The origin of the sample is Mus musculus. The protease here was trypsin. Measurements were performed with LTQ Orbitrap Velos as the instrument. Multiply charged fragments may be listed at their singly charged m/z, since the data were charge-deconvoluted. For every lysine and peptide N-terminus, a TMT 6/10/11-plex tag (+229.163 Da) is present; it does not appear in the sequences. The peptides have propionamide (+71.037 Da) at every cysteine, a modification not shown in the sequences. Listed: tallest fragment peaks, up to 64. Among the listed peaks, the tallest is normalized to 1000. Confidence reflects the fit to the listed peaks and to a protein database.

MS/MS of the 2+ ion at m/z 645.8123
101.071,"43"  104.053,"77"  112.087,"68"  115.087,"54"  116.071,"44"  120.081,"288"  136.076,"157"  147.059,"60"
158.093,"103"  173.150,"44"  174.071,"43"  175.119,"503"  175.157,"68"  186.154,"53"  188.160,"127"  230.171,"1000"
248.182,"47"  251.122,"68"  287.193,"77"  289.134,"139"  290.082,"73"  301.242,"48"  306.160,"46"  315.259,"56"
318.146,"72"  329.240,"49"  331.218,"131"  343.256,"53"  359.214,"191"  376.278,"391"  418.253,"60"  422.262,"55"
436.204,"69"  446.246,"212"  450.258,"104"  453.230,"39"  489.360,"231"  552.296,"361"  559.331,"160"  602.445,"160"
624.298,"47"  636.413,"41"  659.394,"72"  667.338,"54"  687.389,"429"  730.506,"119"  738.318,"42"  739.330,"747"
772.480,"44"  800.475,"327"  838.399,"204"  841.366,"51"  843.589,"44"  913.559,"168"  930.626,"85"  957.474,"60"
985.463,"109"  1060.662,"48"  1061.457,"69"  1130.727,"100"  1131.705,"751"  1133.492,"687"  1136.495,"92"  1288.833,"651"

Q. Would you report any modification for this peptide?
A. Nope.

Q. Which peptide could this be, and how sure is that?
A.
  GYCDVFMR - very strong, 99%

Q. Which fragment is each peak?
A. intact tag (230.171), b4+ (739.330), y1+ (175.119), y4+ (552.296), F immonium (120.081), b5+ (838.399), Y immonium (136.076), y2-NH3+ (289.134), b6+ (985.463), b2+ (450.258), y1-NH3+ (158.093), M immonium (104.053), b1+ (287.193), y3-NH3+ (436.204), R-NH3 immonium (112.087), a6+ (957.474), a2+ (422.262), y6+ (841.366), b3+ (624.298), y2+ (306.160), y3+ (453.230)